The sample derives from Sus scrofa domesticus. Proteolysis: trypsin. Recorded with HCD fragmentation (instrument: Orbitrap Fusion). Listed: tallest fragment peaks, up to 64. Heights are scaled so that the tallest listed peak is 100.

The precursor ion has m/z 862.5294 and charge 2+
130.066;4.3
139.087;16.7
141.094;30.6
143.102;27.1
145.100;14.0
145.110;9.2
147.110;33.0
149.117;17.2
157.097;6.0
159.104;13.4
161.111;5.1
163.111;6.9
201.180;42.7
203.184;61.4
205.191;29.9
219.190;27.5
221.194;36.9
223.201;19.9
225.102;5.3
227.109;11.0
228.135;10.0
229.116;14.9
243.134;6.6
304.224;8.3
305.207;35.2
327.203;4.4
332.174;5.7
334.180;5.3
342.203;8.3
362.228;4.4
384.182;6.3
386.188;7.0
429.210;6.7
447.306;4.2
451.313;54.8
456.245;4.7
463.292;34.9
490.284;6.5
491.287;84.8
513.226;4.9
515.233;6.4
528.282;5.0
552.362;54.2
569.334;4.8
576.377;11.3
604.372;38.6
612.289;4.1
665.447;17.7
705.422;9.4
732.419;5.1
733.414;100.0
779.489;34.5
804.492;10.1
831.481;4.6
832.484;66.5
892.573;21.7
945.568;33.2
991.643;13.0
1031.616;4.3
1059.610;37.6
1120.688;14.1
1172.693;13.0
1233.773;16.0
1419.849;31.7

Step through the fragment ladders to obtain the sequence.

Precursor m/z 862.5294, charge 2+, neutral mass 1723.044 Da.

With water plus a proton (19.018) as the starting point, the y ladder from the C-terminus reads:
y1 451.313: +432.295 = K(+304.21)
y2 552.362: +101.049 = T
y3 665.447: +113.085 = L/I
y4 779.489: +114.042 = N
y5 892.573: +113.084 = L/I
y6 991.643: +99.070 = V
y7 1120.688: +129.045 = E
y8 1233.773: +113.085 = L/I
Taking the last y ion from MH+ leaves 490.28 = W with the terminal +304.21

Here is the b series, read from the N-terminus and starting from a proton (1.007):
b1 491.287: +490.280 = W with the terminal +304.21
b2 604.372: +113.085 = L/I
b3 733.414: +129.042 = E
b4 832.484: +99.070 = V
b5 945.568: +113.084 = L/I
b6 1059.610: +114.042 = N
b7 1172.693: +113.083 = L/I
Spacing between the final b ion and MH+ minus water: 533.35 = a gap (could be K(+304.21) + T, in either order)

Peptide match [iTRAQ8plex]-WLEVINITK[iTRAQ8plex]; calc. mass 1723.049 Da. Note that the steps do not separate L from I.

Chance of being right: 99%
Fragment ions:
mz,ion
451.313,y1+
552.362,y2+
665.447,y3+
779.489,y4+
892.573,y5+
991.643,y6+
1120.688,y7+
1233.773,y8+
491.287,b1+
604.372,b2+
733.414,b3+
832.484,b4+
945.568,b5+
1059.610,b6+
1172.693,b7+
463.292,a1+
576.377,a2+
705.422,a3+
804.492,a4+
1031.616,a6+
228.135,internal IN
229.116,internal EV
243.134,internal LE
327.203,internal VIN
342.203,internal LEV
456.245,internal EVIN